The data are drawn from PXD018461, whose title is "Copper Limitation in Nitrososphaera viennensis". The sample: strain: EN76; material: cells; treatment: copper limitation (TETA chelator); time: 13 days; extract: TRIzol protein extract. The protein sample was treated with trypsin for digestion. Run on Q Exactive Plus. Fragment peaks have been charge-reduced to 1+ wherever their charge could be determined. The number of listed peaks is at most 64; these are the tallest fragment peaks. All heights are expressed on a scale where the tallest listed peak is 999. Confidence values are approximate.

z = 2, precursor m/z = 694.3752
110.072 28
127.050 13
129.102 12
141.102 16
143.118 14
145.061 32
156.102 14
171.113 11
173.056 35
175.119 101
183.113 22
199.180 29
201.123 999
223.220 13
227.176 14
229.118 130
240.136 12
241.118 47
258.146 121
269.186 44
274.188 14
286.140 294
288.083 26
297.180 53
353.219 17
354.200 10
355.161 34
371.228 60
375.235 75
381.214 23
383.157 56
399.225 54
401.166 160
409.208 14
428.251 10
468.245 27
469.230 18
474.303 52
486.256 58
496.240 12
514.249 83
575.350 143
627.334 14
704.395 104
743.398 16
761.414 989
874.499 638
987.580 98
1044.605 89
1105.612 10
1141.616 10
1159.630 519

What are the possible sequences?
DIN(+0.98)GLLGETVTVR
Assignment confidence: 0.99

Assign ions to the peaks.
175.119: y1; 274.188: y2; 375.235: y3; 474.303: y4; 575.350: y5; 704.395: y6; 761.414: y7; 381.214: y7^2+; 874.499: y8; 987.580: y9; 1044.605: y10; 1159.630: y11; 229.118: b2; 401.166: b4; 514.249: b5; 627.334: b6; 743.398: y7-H2O; 1141.616: y11-H2O; 383.157: b4-H2O; 496.240: b5-H2O; 201.123: a2; 486.256: a5; 143.118: internal-GL-CO; 145.061: internal-N(+0.98)G-CO; 171.113: internal-GL; 173.056: internal-N(+0.98)G; 199.180: internal-LL-CO; 227.176: internal-LL; 286.140: internal-IN(+0.98)G; 399.225: internal-IN(+0.98)GL

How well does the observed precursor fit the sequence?
Using the theoretical m/z of 694.3750, one obtains an error of +0.3 ppm.

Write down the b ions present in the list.
b2, b4, b5 and b6.

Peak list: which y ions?
y1, y2, y3, y4, y5, y6, y7, y8, y9, y10 and y11.